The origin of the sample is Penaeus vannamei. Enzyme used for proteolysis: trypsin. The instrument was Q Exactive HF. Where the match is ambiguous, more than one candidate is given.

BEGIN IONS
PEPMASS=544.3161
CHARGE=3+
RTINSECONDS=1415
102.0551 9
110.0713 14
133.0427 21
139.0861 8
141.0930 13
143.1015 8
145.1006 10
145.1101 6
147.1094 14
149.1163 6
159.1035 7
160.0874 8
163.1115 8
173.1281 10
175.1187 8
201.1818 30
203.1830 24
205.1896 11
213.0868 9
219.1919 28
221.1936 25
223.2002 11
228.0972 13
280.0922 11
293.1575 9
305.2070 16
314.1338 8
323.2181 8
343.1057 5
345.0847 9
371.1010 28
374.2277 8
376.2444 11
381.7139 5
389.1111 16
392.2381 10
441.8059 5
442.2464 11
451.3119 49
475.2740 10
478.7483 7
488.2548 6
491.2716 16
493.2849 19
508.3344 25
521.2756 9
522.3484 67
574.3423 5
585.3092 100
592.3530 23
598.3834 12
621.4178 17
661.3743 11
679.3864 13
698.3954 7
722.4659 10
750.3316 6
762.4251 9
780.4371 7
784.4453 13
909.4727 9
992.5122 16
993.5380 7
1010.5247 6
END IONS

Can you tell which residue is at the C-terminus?
K (lysine).

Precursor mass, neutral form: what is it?
By the relation M = (m/z − 1.00728) × 3, M is 1629.926 Da.

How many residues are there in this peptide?
10 residues long.

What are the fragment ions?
{"y1": 451.3119, "y2": 522.3484, "y3": 621.4178, "y4": 722.4659, "b1": 392.2381, "b2": 493.2849, "b3": 592.3530, "b4": 679.3864, "b5": 780.4371, "b6": 909.4727, "b7": 1010.5247, "b2-18": 475.2740, "b3-18": 574.3423, "b4-18": 661.3743, "b5-18": 762.4251, "b7-18": 992.5122, "immonium E": 102.0551, "tag ion": 305.2070}

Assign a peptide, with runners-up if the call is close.
(itraq8)-STVSTETVAK(itraq8) (very high, 99%)

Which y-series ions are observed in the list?
y1, y2, y3 and y4.

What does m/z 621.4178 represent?
Assignment for m/z 621.4178: y3, i.e. the last 3 residues (VAK), charge 1+.

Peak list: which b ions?
b1, b2, b3, b4, b5, b6 and b7.

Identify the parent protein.
Beta-galactosidase (C7M84_015058, A0A3R7MPL2), residues 325 to 334.